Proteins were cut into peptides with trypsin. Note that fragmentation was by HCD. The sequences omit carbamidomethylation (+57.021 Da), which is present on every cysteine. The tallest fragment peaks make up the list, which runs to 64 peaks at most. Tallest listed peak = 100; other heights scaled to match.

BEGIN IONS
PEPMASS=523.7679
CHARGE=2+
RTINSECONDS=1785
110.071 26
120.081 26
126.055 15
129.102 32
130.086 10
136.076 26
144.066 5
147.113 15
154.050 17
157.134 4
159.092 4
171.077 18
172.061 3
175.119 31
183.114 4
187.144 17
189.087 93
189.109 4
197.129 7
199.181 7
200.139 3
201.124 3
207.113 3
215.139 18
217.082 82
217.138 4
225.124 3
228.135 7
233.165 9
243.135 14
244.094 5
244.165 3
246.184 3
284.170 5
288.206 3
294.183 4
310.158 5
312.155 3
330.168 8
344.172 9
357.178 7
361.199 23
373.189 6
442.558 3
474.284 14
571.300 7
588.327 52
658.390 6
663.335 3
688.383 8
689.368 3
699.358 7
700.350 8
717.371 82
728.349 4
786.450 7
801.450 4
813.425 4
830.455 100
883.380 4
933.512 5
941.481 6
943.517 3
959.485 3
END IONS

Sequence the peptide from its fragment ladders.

The uncharged mass of the precursor at m/z 523.7679 (2+) is 1045.521 Da.

Take water plus a proton (19.018) as the start and read the y series from the C-terminus:
y1 175.119: +156.101 = R
y2 361.199: +186.080 = W
y3 474.284: +113.085 = L/I
y4 588.327: +114.043 = N
y5 717.371: +129.044 = E
y6 830.455: +113.084 = L/I
MH+ exceeds the last y ion by 216.07, corresponding to perhaps D + T, or E + S (order unknown)

Here is the b series, read from the N-terminus and starting from a proton (1.007):
b2 217.082: +216.075 = perhaps D + T, or E + S (order unknown)
b3 330.168: +113.086 = L/I

Reading, N- to C-terminus: (216.075 Da)LENLWR (unresolved stretches are given as masses). L = Leu or Ile.

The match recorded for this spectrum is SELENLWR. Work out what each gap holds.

- SE: calculated 216.075, observed 216.075
Its calculated mass is 1045.519 Da, and the precursor gives 1045.521.

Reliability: 0.99
Fragment assignments: Imm-W at 159.092, y_1 at 175.119, a_2 at 189.087, internal NL-CO at 200.139, internal EL-CO at 215.139, b_2 at 217.082, internal EL-H2O at 225.124, internal NL at 228.135, internal EL at 243.135, internal EN at 244.094, b_3-H2O at 312.155, b_3 at 330.168, y_2-NH3 at 344.172, internal LEN at 357.178, y_2 at 361.199, y_3 at 474.284, y_4-NH3 at 571.300, y_4 at 588.327, y_5-H2O at 699.358, y_5-NH3 at 700.350, y_5 at 717.371, y_6-NH3 at 813.425, y_6 at 830.455, y_7-H2O at 941.481